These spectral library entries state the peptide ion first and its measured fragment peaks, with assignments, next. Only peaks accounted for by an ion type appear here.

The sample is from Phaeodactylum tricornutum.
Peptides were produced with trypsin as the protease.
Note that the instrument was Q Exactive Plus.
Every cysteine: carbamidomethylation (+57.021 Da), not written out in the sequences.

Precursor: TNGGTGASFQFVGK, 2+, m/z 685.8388
```text
1) 101.0708, int 26 immonium Q
2) 120.0804, int 58 immonium F
3) 129.0653, int 37 int(GA)
4) 129.1017, int 97 y1-H2O
5) 130.0857, int 23 y1-NH3
6) 131.0809, int 12 int(GT-CO)
7) 147.1121, int 39 y1
8) 159.0759, int 14 int(GT)
9) 172.0707, int 22 int(NG)
10) 186.1225, int 22 y2-H2O
11) 187.1071, int 12 y2-NH3
12) 188.1019, int 14 a2
13) 198.0869, int 19 b2-H2O
14) 199.0704, int 22 b2-NH3
15) 204.1331, int 100 y2
16) 216.0967, int 69 b2
17) 255.1074, int 11 b3-H2O
18) 273.1174, int 20 b3
19) 276.1331, int 13 int(FQ)
20) 303.2012, int 38 y3
21) 313.1128, int 12 b4-NH3
22) 363.1638, int 13 int(SFQ)
23) 450.2691, int 45 y4
24) 510.2336, int 11 int(SFQF)
25) 561.3024, int 10 y5-NH3
26) 578.3289, int 14 y5
27) 725.3984, int 22 y6
28) 812.4273, int 37 y7
29) 883.4659, int 19 y8
30) 940.4858, int 35 y9
31) 1041.5289, int 10 y10
32) 1155.5725, int 24 y12
```
Est. probability: 0.99